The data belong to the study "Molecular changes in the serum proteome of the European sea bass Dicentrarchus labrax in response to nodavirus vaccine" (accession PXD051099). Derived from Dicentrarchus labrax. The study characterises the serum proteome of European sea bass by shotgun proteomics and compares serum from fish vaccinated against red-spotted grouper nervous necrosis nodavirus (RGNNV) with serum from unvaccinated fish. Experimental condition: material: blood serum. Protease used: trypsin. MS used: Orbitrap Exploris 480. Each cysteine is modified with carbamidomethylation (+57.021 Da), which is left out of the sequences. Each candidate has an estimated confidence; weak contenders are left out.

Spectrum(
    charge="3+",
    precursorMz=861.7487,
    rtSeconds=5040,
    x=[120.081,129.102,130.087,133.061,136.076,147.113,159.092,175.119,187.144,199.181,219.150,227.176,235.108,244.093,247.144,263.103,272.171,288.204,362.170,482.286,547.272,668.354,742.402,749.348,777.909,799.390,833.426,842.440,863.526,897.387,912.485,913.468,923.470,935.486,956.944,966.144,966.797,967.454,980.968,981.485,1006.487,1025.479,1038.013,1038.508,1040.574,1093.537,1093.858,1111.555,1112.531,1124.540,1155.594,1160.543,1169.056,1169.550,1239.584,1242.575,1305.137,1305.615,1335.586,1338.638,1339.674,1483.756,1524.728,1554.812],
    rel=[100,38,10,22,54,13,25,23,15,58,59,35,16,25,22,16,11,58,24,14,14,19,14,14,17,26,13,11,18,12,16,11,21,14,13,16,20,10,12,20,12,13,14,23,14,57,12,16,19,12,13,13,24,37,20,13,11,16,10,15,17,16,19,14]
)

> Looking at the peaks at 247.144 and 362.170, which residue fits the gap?
A residue mass of 115.027, that of aspartate (D), matches the observed gap of 115.026.

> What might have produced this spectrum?
VFDFNDYQAGSALDKLMGEGHLR, firm

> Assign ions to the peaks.
120.081 → immonium F
136.076 → immonium Y
175.119 → y1+
219.150 → a2+
235.108 → int. FD-CO
244.093 → int. GEG
247.144 → b2+
263.103 → int. FD
288.204 → y2+
362.170 → b3+
482.286 → y4+
668.354 → y6+
742.402 → y14++
777.909 → y15++
799.390 → y7+
833.426 → y16-NH3++
912.485 → y8+
923.470 → y17++
980.968 → y18++
1038.013 → y19++
1038.508 → y19++ 13C
1040.574 → y9+
1111.555 → y20++
1155.594 → y10+
1160.543 → y21-NH3++
1169.056 → y21++
1169.550 → y21++ 13C
1242.575 → y22++
1483.756 → y14+
1554.812 → y15+